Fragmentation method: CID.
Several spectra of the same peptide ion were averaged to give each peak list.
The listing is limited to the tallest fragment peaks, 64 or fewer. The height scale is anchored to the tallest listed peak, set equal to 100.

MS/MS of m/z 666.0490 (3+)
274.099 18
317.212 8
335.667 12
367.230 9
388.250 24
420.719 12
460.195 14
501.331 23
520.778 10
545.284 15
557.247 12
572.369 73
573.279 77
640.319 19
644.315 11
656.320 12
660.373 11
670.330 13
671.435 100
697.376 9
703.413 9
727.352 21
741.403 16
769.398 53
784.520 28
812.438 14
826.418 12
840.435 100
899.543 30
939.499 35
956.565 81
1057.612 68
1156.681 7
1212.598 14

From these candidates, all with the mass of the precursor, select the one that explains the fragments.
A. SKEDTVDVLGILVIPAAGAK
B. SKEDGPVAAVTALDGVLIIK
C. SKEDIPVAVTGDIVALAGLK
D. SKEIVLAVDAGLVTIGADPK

Answer: C
Number of matched b and y ions: 1 for A, 2 for B, 20 for C and 0 for D.

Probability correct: 99%
Marked peaks: TGD internal 274.10, y3 317.21, b6++ 335.67, PVAV internal 367.23, y4 388.25, b8++ 420.72, b4 460.20, y5 501.33, b10++ 520.78, a5 545.28, y6 572.37, b5 573.28, b6 670.33, y7 671.44, y15-H2O++ 703.41, a7 741.40, b7 769.40, y8 784.52, a8 812.44, b8 840.44, y9 899.54, b9 939.50, y10 956.57, y11 1057.61, y12 1156.68, b12 1212.60